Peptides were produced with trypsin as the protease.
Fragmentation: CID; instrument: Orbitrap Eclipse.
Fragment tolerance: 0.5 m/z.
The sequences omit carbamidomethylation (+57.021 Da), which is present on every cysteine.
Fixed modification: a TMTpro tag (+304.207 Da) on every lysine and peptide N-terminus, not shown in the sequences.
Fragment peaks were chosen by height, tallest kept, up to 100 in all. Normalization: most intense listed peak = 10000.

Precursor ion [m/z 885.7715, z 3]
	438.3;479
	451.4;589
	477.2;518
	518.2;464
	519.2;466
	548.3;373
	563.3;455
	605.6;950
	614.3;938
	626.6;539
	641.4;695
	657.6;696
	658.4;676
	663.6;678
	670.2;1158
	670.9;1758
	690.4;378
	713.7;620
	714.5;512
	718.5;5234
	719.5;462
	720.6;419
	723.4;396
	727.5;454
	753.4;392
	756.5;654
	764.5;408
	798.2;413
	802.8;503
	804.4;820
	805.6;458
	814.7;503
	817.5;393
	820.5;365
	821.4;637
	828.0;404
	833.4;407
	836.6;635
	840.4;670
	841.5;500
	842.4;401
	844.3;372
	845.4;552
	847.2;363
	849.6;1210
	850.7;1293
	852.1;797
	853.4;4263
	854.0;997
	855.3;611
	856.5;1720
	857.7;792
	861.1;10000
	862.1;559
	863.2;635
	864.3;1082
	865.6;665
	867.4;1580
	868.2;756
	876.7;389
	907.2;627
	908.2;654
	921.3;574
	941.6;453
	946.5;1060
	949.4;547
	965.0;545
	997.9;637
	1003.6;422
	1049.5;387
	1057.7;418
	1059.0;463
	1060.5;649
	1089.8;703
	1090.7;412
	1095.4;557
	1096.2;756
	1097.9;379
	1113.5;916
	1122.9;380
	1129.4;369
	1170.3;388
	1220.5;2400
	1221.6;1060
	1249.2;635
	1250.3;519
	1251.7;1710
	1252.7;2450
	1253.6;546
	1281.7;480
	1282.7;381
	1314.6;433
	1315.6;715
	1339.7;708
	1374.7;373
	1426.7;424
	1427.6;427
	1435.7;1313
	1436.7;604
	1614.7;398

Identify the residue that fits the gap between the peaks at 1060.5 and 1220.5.
The separation is 160.0, consistent with cysteine (C) with carbamidomethylation at residue mass 160.0.

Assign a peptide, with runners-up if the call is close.
EELQAAGGCPGPAGDTLLHCAAR (prob. 0.99)

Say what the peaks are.
718.5 → y14 2+
1220.5 → b9
1435.7 → y14
670.2 → y13 2+
946.5 → b6
1221.6 → b9 13C
614.3 → y5
1113.5 → y10
804.4 → b4
641.4 → y12 2+
840.4 → y7
1060.5 → b8
855.3 → y17 2+
1436.7 → y14 13C
477.2 → y4
1281.7 → y12
805.6 → b4 13C
563.3 → b2
941.6 → y8
1003.6 → b7
1282.7 → y12 13C
1374.7 → b11

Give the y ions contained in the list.
y4, y5, y7, y8, y10, y12, y13, y14 and y17.

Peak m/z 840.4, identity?
The peak at m/z 840.4 belongs to y7, i.e. the last 7 residues (LLHCAAR), charge 1+.

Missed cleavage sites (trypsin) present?
There are none.

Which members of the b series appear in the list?
b2, b4, b6, b7, b8, b9 and b11.